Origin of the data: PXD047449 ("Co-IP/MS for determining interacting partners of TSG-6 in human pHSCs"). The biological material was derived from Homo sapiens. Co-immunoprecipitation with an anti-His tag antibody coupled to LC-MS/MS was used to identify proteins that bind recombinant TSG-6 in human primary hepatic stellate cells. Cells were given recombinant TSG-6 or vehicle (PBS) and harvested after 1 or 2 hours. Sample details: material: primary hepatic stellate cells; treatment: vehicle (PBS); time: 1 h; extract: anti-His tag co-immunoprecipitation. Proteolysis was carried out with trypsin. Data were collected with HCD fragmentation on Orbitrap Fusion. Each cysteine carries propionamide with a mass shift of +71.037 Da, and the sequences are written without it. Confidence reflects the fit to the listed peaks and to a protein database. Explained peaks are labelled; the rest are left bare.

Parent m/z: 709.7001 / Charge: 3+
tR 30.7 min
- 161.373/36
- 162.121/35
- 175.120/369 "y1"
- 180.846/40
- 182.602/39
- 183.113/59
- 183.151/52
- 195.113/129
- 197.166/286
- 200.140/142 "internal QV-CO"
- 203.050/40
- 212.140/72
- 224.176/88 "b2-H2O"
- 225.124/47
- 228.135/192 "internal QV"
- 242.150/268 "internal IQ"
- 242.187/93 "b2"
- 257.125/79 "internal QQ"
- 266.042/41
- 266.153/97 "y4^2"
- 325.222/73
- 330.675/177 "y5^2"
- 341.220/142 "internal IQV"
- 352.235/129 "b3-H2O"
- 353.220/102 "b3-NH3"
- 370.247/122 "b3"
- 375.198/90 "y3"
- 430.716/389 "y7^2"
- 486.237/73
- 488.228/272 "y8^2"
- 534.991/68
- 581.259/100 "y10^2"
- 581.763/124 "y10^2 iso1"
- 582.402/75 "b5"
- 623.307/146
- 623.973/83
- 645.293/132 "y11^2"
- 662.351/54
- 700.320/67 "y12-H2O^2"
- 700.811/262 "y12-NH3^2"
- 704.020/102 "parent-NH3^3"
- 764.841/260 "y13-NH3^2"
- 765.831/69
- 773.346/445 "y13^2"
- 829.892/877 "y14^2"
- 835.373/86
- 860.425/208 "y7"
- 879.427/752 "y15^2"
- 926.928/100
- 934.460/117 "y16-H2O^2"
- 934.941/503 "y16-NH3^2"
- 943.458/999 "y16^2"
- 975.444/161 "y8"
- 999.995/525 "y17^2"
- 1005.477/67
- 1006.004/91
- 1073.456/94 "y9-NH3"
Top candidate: KIQVLQQQADDAEERAER
Conf.: very strong, 99%
Mods: none
Formula: C87H147N29O33
Share of listed intensity explained: 83%
Bond coverage: 13 of 17
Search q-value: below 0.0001
Stretches of unproven order: A9-D10, A12-E13, A16-E17